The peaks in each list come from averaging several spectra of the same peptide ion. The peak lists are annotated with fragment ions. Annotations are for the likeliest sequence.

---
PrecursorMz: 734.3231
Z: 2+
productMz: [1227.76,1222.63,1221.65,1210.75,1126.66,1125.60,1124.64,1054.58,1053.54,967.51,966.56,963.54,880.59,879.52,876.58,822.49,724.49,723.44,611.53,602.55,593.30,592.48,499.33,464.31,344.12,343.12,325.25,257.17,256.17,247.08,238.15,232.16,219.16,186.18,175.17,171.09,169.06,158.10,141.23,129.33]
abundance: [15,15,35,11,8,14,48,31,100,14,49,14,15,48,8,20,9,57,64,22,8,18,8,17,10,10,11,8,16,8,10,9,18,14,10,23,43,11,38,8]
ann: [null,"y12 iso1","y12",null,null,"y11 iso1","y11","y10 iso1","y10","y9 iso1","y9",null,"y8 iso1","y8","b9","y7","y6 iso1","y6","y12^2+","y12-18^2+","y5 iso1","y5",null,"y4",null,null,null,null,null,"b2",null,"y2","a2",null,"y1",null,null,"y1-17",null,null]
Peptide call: DMPASSGVMQTMGR [firm, 99%]
Theoretical neutral mass: 1466.6316 Da | Intensity explained: 72% | Bonds covered: 11 of 13

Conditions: Organism(s): Zea mays. These are HCD spectra. Fragment tolerance: 0.5 m/z.